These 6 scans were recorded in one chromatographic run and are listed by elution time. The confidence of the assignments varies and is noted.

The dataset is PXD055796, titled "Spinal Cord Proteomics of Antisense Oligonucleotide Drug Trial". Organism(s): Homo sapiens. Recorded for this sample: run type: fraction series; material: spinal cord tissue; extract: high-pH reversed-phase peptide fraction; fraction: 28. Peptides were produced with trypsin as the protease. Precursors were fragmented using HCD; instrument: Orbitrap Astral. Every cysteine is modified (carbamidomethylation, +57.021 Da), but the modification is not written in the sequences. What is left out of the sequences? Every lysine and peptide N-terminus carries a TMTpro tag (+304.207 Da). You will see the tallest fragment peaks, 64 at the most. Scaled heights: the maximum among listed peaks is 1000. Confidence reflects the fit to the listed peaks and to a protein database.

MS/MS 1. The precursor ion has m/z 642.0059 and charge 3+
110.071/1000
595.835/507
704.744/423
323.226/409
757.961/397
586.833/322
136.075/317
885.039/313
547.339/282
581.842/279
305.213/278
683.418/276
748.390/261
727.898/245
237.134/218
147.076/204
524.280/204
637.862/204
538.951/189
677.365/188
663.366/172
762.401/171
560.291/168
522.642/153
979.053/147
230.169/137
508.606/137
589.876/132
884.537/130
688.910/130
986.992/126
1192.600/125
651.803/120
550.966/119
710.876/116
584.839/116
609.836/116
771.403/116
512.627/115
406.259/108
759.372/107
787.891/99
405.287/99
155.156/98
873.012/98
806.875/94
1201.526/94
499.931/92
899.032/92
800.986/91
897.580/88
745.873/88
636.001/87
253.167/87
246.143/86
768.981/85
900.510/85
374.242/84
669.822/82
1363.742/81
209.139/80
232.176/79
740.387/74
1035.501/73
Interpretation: no reliable match

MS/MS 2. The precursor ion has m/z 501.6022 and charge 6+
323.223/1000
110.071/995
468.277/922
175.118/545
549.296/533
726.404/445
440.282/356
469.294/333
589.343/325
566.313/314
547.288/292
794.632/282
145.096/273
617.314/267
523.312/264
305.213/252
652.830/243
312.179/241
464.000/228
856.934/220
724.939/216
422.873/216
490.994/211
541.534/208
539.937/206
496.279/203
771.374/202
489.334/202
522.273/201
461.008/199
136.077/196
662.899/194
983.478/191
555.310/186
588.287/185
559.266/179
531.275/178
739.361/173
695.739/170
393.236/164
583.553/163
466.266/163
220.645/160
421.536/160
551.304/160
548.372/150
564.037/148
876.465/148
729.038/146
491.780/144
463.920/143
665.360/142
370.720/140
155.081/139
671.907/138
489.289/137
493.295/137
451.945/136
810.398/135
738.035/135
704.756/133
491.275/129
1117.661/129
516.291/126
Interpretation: unidentified

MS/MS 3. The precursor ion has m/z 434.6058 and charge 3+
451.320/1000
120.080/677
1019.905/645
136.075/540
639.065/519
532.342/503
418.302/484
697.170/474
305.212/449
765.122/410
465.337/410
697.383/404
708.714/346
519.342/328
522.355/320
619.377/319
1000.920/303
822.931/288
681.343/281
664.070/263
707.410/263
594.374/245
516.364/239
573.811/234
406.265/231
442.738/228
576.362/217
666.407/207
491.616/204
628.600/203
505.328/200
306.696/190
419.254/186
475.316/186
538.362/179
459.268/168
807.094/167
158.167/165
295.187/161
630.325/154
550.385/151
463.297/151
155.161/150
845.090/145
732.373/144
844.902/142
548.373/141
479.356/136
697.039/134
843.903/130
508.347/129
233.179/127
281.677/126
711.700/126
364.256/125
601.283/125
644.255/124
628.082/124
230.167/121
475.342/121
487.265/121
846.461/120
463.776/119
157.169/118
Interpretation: unassigned

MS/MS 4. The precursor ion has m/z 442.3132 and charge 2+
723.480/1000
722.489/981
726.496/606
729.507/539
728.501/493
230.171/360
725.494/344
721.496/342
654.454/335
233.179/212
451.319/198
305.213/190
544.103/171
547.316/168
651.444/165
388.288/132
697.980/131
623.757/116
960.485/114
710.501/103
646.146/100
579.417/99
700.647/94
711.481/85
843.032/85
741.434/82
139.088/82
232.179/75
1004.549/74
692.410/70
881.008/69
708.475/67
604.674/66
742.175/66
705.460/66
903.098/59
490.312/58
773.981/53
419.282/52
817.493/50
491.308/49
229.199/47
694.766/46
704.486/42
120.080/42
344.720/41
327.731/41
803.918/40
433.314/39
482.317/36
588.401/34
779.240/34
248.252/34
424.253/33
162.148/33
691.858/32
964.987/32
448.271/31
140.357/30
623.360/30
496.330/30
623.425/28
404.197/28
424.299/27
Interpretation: unassigned

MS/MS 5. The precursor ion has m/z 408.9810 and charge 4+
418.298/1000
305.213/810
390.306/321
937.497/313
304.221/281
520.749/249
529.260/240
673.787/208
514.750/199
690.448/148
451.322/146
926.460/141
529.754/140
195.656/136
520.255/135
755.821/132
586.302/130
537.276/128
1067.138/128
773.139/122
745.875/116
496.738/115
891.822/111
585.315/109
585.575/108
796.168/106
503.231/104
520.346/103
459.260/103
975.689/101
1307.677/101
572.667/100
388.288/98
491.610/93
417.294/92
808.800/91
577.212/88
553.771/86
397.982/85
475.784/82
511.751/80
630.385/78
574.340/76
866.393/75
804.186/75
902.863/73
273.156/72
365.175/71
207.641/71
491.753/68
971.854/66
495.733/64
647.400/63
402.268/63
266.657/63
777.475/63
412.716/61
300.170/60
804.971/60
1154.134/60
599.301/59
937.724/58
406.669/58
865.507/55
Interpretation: none found

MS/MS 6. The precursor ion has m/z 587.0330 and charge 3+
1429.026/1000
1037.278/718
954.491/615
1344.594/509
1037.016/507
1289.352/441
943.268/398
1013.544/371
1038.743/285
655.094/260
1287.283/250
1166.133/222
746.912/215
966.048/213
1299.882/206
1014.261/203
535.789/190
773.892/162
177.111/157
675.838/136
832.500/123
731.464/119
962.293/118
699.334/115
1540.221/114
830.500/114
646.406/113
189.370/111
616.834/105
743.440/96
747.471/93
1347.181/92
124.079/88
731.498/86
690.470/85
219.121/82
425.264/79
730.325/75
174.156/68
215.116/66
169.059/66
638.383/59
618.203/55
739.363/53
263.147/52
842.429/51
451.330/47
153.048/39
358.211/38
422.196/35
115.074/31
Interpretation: unidentified